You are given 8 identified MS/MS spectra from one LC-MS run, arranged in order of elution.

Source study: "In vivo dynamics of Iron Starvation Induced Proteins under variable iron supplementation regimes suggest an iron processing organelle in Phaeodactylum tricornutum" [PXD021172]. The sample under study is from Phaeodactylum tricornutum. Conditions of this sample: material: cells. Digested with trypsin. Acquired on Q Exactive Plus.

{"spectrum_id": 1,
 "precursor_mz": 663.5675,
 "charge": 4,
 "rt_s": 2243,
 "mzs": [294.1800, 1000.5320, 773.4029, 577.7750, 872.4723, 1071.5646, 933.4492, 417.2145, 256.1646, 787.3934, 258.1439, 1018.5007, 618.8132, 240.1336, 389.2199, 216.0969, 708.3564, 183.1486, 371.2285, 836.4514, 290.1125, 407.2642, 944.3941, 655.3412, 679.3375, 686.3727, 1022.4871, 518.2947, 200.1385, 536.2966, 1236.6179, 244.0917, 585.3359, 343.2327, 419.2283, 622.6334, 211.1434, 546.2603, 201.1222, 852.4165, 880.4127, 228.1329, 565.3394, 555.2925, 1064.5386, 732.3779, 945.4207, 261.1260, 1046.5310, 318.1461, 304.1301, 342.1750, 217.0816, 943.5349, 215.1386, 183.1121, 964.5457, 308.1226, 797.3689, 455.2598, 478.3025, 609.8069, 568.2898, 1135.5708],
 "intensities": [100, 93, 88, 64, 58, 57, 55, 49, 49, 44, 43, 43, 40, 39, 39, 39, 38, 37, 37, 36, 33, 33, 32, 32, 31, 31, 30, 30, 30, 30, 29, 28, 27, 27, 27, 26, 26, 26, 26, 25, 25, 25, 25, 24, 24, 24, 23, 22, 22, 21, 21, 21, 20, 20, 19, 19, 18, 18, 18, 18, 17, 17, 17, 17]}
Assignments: 294.1800 = y2+, 933.4492 = y15++, 787.3934 = y13++, 1018.5007 = y17++, 708.3564 = y6+, 836.4514 = y7+, 407.2642 = y3+, 679.3375 = y17+++, 518.2947 = y4-H2O+, 622.6334 = y15+++, 964.5457 = y8+
Putative peptide: GDTNEVGIYEHEDEVKKGDELFK
Assignment confidence: probable, 90%
Calculated mass: 2650.2399 Da; Precursor error: +0.4 ppm; Share of listed intensity explained: 21%; Bond coverage: 8 of 22; From protein: Calcineurin-like phosphoesterase domain-containing protein (PHATRDRAFT_48680, B7G833); Residues: 350-372; Order not fixed by the main ion series: G1-V6, G7-I8, Y9-E10, H11-V15, G18-E20, F22-K23

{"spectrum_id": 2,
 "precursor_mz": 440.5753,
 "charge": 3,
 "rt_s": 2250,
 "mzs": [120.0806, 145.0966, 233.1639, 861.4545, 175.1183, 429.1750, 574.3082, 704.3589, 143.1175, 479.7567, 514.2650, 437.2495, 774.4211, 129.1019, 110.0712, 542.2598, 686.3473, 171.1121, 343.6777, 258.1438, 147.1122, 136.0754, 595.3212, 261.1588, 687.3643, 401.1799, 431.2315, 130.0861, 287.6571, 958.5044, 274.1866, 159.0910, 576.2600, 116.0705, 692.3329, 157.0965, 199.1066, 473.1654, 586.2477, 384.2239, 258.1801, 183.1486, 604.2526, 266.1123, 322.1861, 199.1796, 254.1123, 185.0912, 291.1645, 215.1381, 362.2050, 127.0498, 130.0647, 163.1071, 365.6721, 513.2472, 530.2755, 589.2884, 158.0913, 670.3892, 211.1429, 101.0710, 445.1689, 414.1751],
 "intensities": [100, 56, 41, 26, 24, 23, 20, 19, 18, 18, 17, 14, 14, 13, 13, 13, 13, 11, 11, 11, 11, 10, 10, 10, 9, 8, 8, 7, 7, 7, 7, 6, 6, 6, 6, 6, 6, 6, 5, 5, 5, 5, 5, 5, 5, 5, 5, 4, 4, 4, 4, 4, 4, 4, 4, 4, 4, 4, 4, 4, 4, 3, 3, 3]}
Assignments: 120.0806 = F immonium, 233.1639 = a2+, 861.4545 = y7+, 175.1183 = y1+, 574.3082 = y4+, 479.7567 = y8++, 437.2495 = y3+, 774.4211 = y6+, 110.0712 = H immonium, 171.1121 = internal TP-CO, 136.0754 = Y immonium, 261.1588 = b2+, 431.2315 = y7++, 287.6571 = y4++, 958.5044 = y8+, 274.1866 = y2+, 157.0965 = internal PS-CO, 199.1066 = internal TP, 185.0912 = internal PS, 215.1381 = internal IT, 362.2050 = b3+, 530.2755 = y9++, 158.0913 = y1-NH3+
Putative peptide: FITPSSLHYVR
Assignment confidence: secure, 99%
Calculated mass: 1318.7034 Da; Precursor error: +0.5 ppm; Share of listed intensity explained: 50%; Bond coverage: 8 of 10; From protein: Nitrate reductase (Q5EZ46); Residues: 121-131; Order not fixed by the main ion series: F1-I2, S6-L7

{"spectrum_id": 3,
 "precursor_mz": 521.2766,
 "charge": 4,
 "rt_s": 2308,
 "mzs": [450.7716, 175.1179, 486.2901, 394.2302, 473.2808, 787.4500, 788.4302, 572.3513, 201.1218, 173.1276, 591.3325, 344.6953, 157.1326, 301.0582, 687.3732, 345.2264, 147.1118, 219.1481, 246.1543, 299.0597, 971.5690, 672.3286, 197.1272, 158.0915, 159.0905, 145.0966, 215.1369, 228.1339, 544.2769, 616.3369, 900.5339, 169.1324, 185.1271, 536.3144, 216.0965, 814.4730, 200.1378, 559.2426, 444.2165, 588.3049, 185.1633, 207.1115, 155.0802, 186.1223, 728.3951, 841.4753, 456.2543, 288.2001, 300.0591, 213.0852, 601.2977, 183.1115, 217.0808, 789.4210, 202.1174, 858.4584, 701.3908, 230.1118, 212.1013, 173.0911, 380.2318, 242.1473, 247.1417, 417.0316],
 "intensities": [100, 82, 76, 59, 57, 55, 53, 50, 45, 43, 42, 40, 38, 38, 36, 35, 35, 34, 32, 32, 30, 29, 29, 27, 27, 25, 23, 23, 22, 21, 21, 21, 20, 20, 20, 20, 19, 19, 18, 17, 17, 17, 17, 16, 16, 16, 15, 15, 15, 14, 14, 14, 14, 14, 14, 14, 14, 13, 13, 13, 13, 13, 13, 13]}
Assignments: 450.7716 = b8++, 175.1179 = y1+, 486.2901 = b9++, 394.2302 = b7++, 473.2808 = y4+, 787.4500 = b7+, 572.3513 = y5+, 201.1218 = internal TV, 173.1276 = internal TV-CO, 591.3325 = b5+, 344.6953 = b6++, 157.1326 = internal LA-CO, 687.3732 = y6+, 345.2264 = y3+, 246.1543 = y2+, 971.5690 = b9+, 197.1272 = internal VP, 158.0915 = y1-NH3+, 228.1339 = internal VQ, 900.5339 = b8+, 169.1324 = internal VP-CO, 185.1271 = internal LA, 200.1378 = internal VQ-CO, 456.2543 = y4-NH3+, 183.1115 = internal TV-H2O, 217.0808 = internal TD
Putative peptide: HRPTVPVLAYC(+57.02)TDVQVAR
Assignment confidence: secure, 99%
Calculated mass: 2081.0840 Da; Precursor error: -3.2 ppm; Share of listed intensity explained: 57%; Bond coverage: 11 of 17; From protein: Pyruvate kinase (PTTT1_LOCUS19982, A0A8J9TBN6); Residues: 460-477; Order not fixed by the main ion series: H1-V5, Y10-T12

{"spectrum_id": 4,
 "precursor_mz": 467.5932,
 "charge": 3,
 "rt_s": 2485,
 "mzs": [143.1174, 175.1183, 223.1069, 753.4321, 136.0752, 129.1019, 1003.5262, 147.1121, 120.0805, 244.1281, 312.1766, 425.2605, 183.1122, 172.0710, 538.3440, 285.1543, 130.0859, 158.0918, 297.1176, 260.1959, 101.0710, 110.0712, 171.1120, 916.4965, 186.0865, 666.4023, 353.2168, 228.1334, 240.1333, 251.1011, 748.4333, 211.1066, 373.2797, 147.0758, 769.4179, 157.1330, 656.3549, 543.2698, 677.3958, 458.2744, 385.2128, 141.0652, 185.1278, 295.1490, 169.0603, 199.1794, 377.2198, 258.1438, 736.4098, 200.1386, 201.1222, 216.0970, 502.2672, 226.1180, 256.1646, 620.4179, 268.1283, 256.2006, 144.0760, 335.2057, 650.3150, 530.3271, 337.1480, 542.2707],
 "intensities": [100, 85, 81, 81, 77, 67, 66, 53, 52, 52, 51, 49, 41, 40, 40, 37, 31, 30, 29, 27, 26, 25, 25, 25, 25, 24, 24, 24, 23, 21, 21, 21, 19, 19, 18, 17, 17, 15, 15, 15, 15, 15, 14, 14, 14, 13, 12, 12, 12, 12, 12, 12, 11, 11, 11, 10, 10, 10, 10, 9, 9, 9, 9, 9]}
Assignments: 175.1183 = y1+, 753.4321 = y6+, 136.0752 = Y immonium, 1003.5262 = y8+, 312.1766 = y2+, 425.2605 = y3+, 538.3440 = y4+, 285.1543 = b3+, 158.0918 = y1-NH3+, 101.0710 = Q immonium, 110.0712 = H immonium, 916.4965 = y7+, 666.4023 = y5+, 228.1334 = b2+, 240.1333 = internal GIS-H2O, 211.1066 = b2-NH3+, 295.1490 = y2-NH3+, 377.2198 = y6++, 258.1438 = internal GIS, 736.4098 = y6-NH3+, 200.1386 = a2+, 502.2672 = y8++, 268.1283 = b3-NH3+
Putative peptide: LNGISYSQLIHR
Assignment confidence: secure, 99%
Calculated mass: 1399.7572 Da; Precursor error: +0.4 ppm; Share of listed intensity explained: 43%; Bond coverage: 10 of 11; From protein: Large ribosomal subunit protein bL20c (rpl20, A0T0F6); Residues: 71-82; Order not fixed by the main ion series: L1-N2

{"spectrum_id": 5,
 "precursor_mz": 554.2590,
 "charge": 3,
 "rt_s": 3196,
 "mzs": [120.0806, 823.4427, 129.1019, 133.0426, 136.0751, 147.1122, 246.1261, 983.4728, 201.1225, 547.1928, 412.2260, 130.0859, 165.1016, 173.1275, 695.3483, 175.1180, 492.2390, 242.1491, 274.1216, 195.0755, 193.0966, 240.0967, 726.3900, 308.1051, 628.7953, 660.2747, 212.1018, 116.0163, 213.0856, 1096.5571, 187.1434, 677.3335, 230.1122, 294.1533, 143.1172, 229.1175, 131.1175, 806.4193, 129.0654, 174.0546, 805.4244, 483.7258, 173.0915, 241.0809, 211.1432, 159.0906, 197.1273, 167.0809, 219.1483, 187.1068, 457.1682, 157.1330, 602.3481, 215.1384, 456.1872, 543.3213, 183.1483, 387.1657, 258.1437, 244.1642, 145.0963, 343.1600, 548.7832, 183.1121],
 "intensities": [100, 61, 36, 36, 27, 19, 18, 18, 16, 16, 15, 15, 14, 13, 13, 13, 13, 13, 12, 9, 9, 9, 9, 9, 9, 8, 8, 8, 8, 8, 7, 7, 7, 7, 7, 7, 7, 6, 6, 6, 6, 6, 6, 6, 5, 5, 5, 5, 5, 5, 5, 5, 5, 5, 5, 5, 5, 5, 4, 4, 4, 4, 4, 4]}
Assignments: 120.0806 = F immonium, 823.4427 = y6+, 129.1019 = y1-H2O+, 133.0426 = C(cam) immonium, 147.1122 = y1+, 246.1261 = internal C(+57.02)L-CO, 983.4728 = y7+, 547.1928 = b4-H2O+, 412.2260 = y6++, 130.0859 = y1-NH3+, 492.2390 = y7++, 274.1216 = internal C(+57.02)L, 240.0967 = b2-H2O+, 726.3900 = y5+, 308.1051 = internal FC(+57.02), 628.7953 = y9++, 660.2747 = b5-H2O+, 1096.5571 = y8+, 677.3335 = internal PFRFE, 230.1122 = a2+, 806.4193 = y6-NH3+, 805.4244 = y6-H2O+, 483.7258 = y7-NH3++, 241.0809 = b2-NH3+, 387.1657 = b3-H2O+, 258.1437 = y2-H2O+, 548.7832 = y8++
Putative peptide: QEFC(+57.02)LC(+57.02)PFRFEK
Assignment confidence: secure, 99%
Calculated mass: 1659.7538 Da; Precursor error: +0.8 ppm; Share of listed intensity explained: 62%; Bond coverage: 6 of 11; From protein: Uncharacterized protein (PHATRDRAFT_45403, B7FXK5); Residues: 64-75; Order not fixed by the main ion series: Q1-F3, F8-E11

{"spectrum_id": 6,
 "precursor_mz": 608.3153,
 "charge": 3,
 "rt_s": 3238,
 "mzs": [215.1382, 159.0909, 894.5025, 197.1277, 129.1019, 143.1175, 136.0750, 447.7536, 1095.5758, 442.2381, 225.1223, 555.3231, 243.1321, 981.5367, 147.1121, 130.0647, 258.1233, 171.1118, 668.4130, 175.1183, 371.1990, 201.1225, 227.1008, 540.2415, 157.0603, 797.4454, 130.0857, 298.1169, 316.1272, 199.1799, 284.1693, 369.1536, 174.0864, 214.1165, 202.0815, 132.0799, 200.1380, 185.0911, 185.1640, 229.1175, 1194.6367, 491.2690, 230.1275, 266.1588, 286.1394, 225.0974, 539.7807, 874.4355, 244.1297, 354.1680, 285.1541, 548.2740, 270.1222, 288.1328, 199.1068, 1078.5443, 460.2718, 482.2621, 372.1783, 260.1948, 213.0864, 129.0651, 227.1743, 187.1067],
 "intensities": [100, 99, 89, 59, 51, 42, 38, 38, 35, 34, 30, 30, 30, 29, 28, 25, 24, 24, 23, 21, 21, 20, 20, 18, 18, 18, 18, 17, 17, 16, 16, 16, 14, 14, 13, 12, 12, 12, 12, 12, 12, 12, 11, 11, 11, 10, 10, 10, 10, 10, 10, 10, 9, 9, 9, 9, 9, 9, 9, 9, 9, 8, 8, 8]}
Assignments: 215.1382 = a2+, 159.0909 = W immonium, 894.5025 = y8+, 129.1019 = y1-H2O+, 143.1175 = internal AV-CO, 447.7536 = y8++, 1095.5758 = y10+, 442.2381 = y4+, 225.1223 = b2-H2O+, 555.3231 = y5+, 243.1321 = b2+, 981.5367 = y9+, 147.1121 = y1+, 258.1233 = internal WA, 171.1118 = internal AV, 668.4130 = y6+, 371.1990 = y3+, 227.1008 = internal PE, 540.2415 = b4-H2O+, 797.4454 = y7+, 130.0857 = y1-NH3+, 298.1169 = internal EW-H2O, 316.1272 = internal EW, 199.1799 = internal LL-CO, 284.1693 = y2+, 174.0864 = internal NS-CO, 214.1165 = internal VN, 202.0815 = internal NS, 185.0911 = internal SP, 1194.6367 = y11+, 491.2690 = y9++, 230.1275 = internal WA-CO, 266.1588 = y2-H2O+, 225.0974 = internal SH, 539.7807 = y10-NH3++, 354.1680 = b3-H2O+, 285.1541 = internal AVN, 288.1328 = internal EW-CO, 199.1068 = internal PE-CO, 1078.5443 = y10-NH3+, 482.2621 = y9-H2O++, 372.1783 = b3+, 227.1743 = internal LL
Putative peptide: ELEWAVNSPELLASHK
Assignment confidence: secure, 99%
Calculated mass: 1821.9261 Da; Precursor error: -1.1 ppm; Share of listed intensity explained: 76%; Bond coverage: 13 of 15; From protein: glutamine--tRNA ligase (PTTT1_LOCUS11366, A0A8J9X1D8); Residues: 23-38; Order not fixed by the main ion series: E1-L2, W4-A5

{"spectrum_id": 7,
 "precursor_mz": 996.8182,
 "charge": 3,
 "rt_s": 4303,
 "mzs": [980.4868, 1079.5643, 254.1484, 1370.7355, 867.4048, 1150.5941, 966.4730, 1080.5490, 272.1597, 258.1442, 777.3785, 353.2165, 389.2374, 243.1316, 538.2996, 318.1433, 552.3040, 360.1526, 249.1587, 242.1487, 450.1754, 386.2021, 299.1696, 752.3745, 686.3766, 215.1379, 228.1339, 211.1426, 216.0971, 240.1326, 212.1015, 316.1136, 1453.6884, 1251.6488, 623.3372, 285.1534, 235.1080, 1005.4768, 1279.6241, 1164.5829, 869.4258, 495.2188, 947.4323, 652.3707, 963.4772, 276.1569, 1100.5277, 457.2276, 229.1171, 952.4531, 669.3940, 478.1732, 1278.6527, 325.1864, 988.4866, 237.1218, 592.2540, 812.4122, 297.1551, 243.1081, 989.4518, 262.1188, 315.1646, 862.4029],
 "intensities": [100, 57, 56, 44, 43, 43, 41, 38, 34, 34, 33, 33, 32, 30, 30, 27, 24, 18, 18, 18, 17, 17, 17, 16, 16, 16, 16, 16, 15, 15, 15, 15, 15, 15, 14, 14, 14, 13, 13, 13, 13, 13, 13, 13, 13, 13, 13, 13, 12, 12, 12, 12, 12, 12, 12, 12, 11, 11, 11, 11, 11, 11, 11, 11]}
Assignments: 980.4868 = y8+, 1079.5643 = y9+, 254.1484 = b3-H2O+, 867.4048 = y7+, 1150.5941 = y10+, 966.4730 = b10-NH3+, 272.1597 = b3+, 258.1442 = y2-H2O+, 353.2165 = b4-H2O+, 389.2374 = y3+, 243.1316 = internal IE, 538.2996 = b6-H2O+, 318.1433 = internal PGY, 552.3040 = y4+, 386.2021 = internal TVNA, 299.1696 = internal NAI, 752.3745 = y6+, 215.1379 = internal IT, 316.1136 = internal DEA, 1251.6488 = y11+, 623.3372 = y5+, 285.1534 = internal VNA, 235.1080 = internal AY, 652.3707 = b7-NH3+, 963.4772 = y8-NH3+, 276.1569 = y2+, 457.2276 = internal VLDE, 229.1171 = internal LD, 669.3940 = b7+, 478.1732 = internal C(+57.02)PGY, 812.4122 = b8-NH3+, 297.1551 = internal TVN-H2O, 315.1646 = internal TVN
Putative peptide: GITVNAIC(+57.02)PGYIESDM(+15.99)TAVLDEAYLEK
Assignment confidence: probable, 90%
Calculated mass: 2987.4144 Da; Precursor error: +6.1 ppm; Share of listed intensity explained: 63%; Bond coverage: 12 of 26; From protein: 3-oxoacyl-[acyl-carrier-protein] reductase (FABG, B7G1R8); Residues: 180-206; Order not fixed by the main ion series: G1-T3, V4-I7, C8-M16, E26-K27

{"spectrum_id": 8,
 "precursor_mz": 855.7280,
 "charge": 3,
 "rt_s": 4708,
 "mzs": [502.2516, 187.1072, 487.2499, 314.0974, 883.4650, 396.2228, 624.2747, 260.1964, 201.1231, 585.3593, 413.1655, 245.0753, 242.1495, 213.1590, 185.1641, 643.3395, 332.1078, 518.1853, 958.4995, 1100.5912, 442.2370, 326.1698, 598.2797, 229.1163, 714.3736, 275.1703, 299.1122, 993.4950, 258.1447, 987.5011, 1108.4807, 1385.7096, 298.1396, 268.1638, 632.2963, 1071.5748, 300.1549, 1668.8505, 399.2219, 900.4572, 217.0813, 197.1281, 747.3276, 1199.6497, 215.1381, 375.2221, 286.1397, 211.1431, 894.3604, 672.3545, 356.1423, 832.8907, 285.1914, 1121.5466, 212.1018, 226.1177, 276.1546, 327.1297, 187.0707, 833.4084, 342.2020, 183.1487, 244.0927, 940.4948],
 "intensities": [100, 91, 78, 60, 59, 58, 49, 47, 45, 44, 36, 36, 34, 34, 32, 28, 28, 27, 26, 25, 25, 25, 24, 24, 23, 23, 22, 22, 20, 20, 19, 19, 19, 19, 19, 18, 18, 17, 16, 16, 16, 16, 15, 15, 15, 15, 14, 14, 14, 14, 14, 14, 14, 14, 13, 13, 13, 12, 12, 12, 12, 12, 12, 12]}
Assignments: 518.1853 = b4+, 275.1703 = y2+, 258.1447 = y2-NH3+, 1108.4807 = y10+, 632.2963 = y6+, 747.3276 = y7+, 894.3604 = y8+
Putative peptide: SDWEIIDIEGDALTLM(+15.99)DEGGNQK
Assignment confidence: probable, 85%
Also possible: something else (outside chance, 15%)
Calculated mass: 2564.1588 Da; Precursor error: +1.3 ppm; Share of listed intensity explained: 8%; Bond coverage: 6 of 22; From protein: Eukaryotic translation initiation factor 5A (PHATRDRAFT_17954, B7FR46); Residues: 89-111; Order not fixed by the main ion series: S1-E4, I5-L13, T14-L15, E18-N21, Q22-K23
Another precursor seems to contribute: LVIGEVLDSLGIPEEK [z=2] - 213.1590 = b2+, 276.1546 = y2+, 502.2516 = y4+, 672.3545 = y6+, 987.5011 = y9+, 1199.6497 = y11+, 1385.7096 = y13+